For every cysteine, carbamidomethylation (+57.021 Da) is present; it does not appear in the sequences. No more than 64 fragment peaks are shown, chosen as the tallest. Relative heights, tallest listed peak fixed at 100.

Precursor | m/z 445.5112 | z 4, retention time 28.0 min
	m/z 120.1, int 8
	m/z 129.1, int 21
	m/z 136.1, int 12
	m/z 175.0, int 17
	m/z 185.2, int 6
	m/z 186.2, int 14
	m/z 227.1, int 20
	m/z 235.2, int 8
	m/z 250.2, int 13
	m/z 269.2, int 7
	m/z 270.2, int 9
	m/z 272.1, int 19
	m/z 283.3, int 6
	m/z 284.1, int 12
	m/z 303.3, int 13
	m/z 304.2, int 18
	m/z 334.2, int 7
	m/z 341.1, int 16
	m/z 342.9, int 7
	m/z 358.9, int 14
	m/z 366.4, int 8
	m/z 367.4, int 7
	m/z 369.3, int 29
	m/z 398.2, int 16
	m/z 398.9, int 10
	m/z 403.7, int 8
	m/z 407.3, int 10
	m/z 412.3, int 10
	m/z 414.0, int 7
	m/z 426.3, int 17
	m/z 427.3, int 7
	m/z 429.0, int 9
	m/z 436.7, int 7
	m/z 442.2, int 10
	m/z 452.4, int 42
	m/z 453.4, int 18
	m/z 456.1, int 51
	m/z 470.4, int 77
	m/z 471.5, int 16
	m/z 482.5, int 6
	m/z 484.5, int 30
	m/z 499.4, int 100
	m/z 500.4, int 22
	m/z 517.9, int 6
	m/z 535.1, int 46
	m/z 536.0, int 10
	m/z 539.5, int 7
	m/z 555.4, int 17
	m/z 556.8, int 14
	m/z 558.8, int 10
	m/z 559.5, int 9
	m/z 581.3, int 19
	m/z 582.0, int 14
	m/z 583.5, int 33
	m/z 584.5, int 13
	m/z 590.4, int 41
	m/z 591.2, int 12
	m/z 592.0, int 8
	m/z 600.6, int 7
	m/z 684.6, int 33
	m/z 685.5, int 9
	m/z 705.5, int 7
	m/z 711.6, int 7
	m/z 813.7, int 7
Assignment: RLVTLQTGPEGKPVQR
Confidence in the match: very high
Lower-ranked matches: none
Modifications: none
Calculated monoisotopic mass: 1778.0163 Da
Mass error: -0.3 ppm
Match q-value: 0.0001
Protein: Succinate--CoA ligase [ADP-forming] subunit beta (mtkA, A0A1S1P402)
Position in protein: 80-95
Precursor neutral mass: 1778.016 Da
Fragment assignments: 129.1 [a1] | 175.0 [y1] | 185.2 [b3 2+] | 250.2 [y4 2+] | 270.2 [b2] | 303.3 [y2] | 342.9 [y6 2+] | 369.3 [b3] | 426.3 [b8-H2O 2+] | 452.4 [b4-H2O] | 456.1 [y8 2+] | 470.4 [b4] | 471.5 [b4 M+1] | 484.5 [y9 2+] | 499.4 [y4] | 500.4 [y4 M+1] | 535.1 [y10 2+] | 539.5 [b10-H2O 2+] | 555.4 [a5] | 583.5 [b5] | 584.5 [b5 M+1] | 684.6 [y6] | 685.5 [y6 M+1] | 711.6 [b6]

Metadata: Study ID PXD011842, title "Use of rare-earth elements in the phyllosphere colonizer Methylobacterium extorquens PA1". Sample from Methylorubrum extorquens PA1. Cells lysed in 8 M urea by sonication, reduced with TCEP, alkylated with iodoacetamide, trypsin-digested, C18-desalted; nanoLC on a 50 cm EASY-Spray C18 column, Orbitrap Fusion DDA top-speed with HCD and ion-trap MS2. Recorded for this sample: strain: PA1; material: bacterial cells. Proteolysis: trypsin. The instrument in this experiment was Orbitrap Fusion; ions were fragmented by HCD. Fragment masses are of low resolution, good to about 0.5 m/z.